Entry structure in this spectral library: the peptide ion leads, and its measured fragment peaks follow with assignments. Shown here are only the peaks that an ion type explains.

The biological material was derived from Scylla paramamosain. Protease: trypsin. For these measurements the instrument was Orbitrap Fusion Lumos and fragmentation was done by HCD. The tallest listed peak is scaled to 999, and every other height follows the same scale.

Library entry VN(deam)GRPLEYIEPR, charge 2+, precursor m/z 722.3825
(102.055; 73) E immonium
(112.087; 88) R-NH3 immonium
(136.076; 173) Y immonium
(158.092; 110) y1-NH3
(175.119; 361) y1
(255.145; 265) y2-NH3
(272.171; 999) y2
(428.226; 84) b4
(615.334; 364) y10++
(672.846; 116) y11++
(677.362; 155) y5
(767.404; 129) b7
(806.402; 122) y6
(1016.539; 499) y8
(1144.598; 262) a10
(1172.592; 164) b10
Conf.: very high, 99%

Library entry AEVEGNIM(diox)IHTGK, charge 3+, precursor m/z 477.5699
(102.055; 575) E immonium
(110.071; 999) H immonium
(129.102; 671) y1-H2O
(130.086; 235) y1-NH3
(147.113; 258) y1
(173.092; 806) a2
(201.087; 508) b2
(204.134; 175) y2
(305.182; 220) y3
(414.180; 117) int M(diox)IH
(424.230; 185) y4-H2O
(442.241; 228) y4
(515.229; 70) int M(diox)IHT
(555.324; 71) y5
(700.346; 73) y6-H2O
(718.355; 208) y6
Conf.: high, 90%